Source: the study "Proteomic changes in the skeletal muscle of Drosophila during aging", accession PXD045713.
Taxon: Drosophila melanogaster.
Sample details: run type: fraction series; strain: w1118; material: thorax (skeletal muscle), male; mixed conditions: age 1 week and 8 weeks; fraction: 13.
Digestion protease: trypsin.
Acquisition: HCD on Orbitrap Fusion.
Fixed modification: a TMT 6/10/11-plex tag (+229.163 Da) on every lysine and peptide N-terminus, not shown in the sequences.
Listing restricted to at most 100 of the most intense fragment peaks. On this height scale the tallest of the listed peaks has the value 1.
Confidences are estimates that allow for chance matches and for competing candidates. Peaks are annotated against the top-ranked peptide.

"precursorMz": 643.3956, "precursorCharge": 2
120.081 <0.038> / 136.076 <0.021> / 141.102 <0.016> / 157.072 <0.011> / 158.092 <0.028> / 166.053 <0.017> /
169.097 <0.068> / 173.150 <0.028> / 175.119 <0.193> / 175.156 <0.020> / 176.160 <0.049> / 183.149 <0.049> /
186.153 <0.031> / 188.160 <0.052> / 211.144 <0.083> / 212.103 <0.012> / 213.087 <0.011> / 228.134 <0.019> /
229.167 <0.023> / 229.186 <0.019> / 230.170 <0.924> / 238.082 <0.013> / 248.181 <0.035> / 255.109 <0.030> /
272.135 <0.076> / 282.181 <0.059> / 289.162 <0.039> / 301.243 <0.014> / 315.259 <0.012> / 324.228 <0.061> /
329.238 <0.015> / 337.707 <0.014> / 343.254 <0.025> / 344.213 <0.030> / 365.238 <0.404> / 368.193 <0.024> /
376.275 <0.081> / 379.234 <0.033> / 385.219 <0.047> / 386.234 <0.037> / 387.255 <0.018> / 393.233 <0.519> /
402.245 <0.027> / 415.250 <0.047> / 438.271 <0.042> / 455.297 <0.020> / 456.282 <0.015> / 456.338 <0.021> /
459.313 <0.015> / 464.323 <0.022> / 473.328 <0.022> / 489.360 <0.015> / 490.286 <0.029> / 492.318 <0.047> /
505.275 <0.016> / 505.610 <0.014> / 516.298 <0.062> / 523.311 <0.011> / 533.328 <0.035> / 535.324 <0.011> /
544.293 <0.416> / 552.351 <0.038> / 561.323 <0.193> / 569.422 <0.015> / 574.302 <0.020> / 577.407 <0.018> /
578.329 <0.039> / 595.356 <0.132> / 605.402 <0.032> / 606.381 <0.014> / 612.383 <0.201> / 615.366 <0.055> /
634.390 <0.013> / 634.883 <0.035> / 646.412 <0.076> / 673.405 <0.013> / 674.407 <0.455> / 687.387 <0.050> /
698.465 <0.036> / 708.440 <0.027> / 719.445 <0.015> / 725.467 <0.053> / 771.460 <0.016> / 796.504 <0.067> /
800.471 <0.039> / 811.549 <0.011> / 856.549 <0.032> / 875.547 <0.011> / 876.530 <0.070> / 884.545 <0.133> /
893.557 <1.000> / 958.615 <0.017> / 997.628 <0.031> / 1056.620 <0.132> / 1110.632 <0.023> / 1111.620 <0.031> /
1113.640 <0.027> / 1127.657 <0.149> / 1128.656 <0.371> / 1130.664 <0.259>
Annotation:
- 175.119: y1 +R
- 289.162: y2 +N
- 402.245: y3 +L
- 612.383: y5 +PL
- 725.467: y6 +L
- 796.504: y7 +A
- 893.557: y8 +P
- 393.233: b1 +Y
- 490.286: b2 +P
- 561.323: b3 +A
- 674.407: b4 +L
- 771.460: b5 +P
- 884.545: b6 +L
- 997.628: b7 +L
- 158.092: y1-NH3
- 272.135: y2-NH3
- 385.219: y3-NH3
- 595.356: y5-NH3
- 708.440: y6-NH3
- 876.530: y8-NH3
- 365.238: a1
- 533.328: a3
- 646.412: a4
- 856.549: a6
- 634.390: prec-H2O++
- 634.883: prec-NH3++
- 141.102: internal-PA-CO
- 169.097: internal-PA
- 183.149: internal-LP-CO
- 211.144: internal-LP
- 228.134: internal-LN
- 282.181: internal-PAL
- 324.228: internal-LPL
- 379.234: internal-PALP
- 438.271: internal-PLLN
- 492.318: internal-PALPL
- 605.402: internal-PALPLL
- 136.076: immonium Y
- 230.170: whole tag
What it could be: {"YPALPLLNR": "99%"}
Molecular formula: C58[13C]4H101N14[15N]O14 | Share of listed intensity explained: 66% | Cleavages seen: 8 of 8 | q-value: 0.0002 | Precursor neutral mass: 1284.777 Da | Order not fixed by the main ion series: none